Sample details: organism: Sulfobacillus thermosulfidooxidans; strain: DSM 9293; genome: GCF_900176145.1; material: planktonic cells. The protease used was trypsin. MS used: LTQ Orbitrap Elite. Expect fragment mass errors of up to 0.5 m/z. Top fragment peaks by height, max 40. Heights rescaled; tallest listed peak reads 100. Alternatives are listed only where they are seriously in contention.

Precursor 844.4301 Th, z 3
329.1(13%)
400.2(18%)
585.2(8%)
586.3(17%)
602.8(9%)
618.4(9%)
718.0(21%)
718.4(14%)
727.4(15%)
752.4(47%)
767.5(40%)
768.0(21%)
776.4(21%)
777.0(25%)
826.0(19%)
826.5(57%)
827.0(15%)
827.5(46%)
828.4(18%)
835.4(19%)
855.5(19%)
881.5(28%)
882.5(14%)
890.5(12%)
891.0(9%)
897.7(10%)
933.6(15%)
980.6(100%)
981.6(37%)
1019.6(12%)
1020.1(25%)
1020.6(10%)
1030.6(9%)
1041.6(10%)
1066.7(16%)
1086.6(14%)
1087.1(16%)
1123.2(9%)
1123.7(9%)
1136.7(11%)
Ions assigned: y6 = 752.4 | y7 +E = 881.5 | y8 +V = 980.6 | y19(2+) = 1086.6 | b14(2+) = 776.4 | b15(2+) +V = 826.0 | b13-H2O(2+) = 718.0 | b14-H2O(2+) = 767.5 | b16(2+) or y16-H2O(2+) = 890.5 | y7 iso1 = 882.5 | y8 iso1 = 981.6
Sequences that fit: {"M(+15.99)LVINFPHNPTATVVEPDFFAR": 0.55}
Measured neutral mass: 2530.268 Da